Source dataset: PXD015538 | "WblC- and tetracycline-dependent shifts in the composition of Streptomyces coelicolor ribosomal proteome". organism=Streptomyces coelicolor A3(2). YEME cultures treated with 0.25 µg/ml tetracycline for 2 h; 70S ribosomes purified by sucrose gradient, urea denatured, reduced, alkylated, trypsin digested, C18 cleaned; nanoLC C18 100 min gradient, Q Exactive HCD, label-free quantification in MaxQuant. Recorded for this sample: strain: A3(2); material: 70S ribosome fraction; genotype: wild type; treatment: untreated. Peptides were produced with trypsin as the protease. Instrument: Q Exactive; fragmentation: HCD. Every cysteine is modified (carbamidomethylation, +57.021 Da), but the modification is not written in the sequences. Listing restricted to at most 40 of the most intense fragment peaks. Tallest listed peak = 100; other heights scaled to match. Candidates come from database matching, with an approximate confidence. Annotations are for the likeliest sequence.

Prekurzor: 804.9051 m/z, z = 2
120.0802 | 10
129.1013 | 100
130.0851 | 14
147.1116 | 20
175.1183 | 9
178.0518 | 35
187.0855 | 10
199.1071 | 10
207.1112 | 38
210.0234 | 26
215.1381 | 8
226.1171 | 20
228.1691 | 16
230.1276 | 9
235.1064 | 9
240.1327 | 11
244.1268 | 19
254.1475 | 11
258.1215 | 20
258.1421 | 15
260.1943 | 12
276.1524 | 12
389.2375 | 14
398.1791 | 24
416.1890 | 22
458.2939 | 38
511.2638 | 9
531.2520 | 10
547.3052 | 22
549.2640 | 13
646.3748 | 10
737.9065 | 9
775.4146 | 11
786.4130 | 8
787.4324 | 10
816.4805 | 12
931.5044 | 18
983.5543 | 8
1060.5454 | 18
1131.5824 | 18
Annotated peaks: 129.1013 [y1-H2O] | 458.2939 [y4] | 207.1112 [a2] | 147.1116 [y1] | 1060.5454 [y10] | 1131.5824 [y11] | 931.5044 [y9] | 130.0851 [y1-NH3] | 549.2640 [b5] | 260.1943 [y2] | 775.4146 [y7] | 120.0802 [F immonium] | 531.2520 [b5-H2O] | 646.3748 [y6] | 235.1064 [b2]
Peptide call: SFDKAEGVESTPTIK - firm
PTMs: none | Chemical formula: C70H113N17O26 | Precursor mass error: -5.4 ppm | Explained intensity: 48% | Cleavages seen: 9 of 14 | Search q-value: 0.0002 | Species: Streptomyces coelicolor | Order not fixed by the main ion series: S1-F2, D3-K4, G7-V8, S10-T11, P12-T13